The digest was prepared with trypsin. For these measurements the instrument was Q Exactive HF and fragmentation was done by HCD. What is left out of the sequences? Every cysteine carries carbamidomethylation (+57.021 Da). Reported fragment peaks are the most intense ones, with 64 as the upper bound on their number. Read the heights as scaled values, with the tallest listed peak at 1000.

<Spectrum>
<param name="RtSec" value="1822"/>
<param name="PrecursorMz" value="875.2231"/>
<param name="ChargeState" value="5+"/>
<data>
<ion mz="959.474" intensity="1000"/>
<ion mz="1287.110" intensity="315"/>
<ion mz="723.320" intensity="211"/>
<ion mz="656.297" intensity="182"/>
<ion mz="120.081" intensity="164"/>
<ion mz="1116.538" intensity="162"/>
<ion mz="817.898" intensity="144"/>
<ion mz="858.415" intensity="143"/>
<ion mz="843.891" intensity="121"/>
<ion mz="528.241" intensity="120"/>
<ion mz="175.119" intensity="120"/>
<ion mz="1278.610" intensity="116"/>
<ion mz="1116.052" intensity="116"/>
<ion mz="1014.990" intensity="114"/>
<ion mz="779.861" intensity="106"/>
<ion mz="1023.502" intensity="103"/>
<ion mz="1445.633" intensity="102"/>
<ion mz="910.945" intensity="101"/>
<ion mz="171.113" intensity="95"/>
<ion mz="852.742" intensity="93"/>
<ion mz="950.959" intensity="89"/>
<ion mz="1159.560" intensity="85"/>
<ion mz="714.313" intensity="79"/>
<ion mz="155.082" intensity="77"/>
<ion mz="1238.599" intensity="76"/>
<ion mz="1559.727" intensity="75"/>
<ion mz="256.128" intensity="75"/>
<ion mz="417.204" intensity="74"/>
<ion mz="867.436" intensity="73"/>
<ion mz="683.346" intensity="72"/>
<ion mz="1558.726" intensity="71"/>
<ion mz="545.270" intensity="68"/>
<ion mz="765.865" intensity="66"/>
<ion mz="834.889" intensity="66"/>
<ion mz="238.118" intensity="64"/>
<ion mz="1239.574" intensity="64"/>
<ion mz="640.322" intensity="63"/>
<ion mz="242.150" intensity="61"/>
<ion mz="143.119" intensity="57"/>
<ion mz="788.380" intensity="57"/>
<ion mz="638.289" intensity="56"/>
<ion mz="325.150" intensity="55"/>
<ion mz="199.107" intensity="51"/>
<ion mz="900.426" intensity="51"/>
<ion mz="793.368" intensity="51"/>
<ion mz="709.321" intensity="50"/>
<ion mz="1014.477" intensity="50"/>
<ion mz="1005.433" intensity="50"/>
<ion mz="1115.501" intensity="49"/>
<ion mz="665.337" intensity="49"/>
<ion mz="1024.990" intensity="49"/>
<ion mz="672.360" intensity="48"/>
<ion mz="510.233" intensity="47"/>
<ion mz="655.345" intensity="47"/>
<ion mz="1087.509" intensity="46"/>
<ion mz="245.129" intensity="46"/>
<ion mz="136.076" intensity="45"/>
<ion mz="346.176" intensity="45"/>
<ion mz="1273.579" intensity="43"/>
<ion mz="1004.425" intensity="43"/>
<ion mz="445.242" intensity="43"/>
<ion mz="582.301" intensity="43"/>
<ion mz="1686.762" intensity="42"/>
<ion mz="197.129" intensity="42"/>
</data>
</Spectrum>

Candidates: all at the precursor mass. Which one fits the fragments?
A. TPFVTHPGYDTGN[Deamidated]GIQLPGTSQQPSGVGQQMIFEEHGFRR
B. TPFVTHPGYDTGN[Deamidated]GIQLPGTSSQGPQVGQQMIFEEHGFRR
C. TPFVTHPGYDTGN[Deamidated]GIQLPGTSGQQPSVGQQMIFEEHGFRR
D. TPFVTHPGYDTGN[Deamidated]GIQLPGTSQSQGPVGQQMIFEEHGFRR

C

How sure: strong, 90%
Identified fragments: 175.119 y1; 672.360 y5; 817.898 y13++; 867.436 y14++; 910.945 y15++; 959.474 y16++; 1023.502 y17++; 1116.052 y19++; 1159.560 y20++; 1238.599 y22++; 1287.110 y23++; 858.415 y23+++; 199.107 b2; 346.176 b3; 445.242 b4; 683.346 b6; 1115.501 b10; 1273.579 b12; 1445.633 b14; 723.320 b14++; 1558.726 b15; 779.861 b15++; 1686.762 b16; 843.891 b16++; 900.426 b17++; 655.345 y5-NH3; 1559.727 y12-H2O; 950.959 y16-NH3++; 1014.990 y17-NH3++; 1278.610 y23-NH3++; 665.337 b6-H2O; 714.313 b14-H2O++; 834.889 b16-H2O++; 171.113 a2; 155.082 internal PG; 238.118 internal PGT-H2O; 242.150 internal IQ; 245.129 internal PF; 256.128 internal PGT; 528.241 internal PGTSGQ; 582.301 internal PFVTH; 120.081 imm F; 136.076 imm Y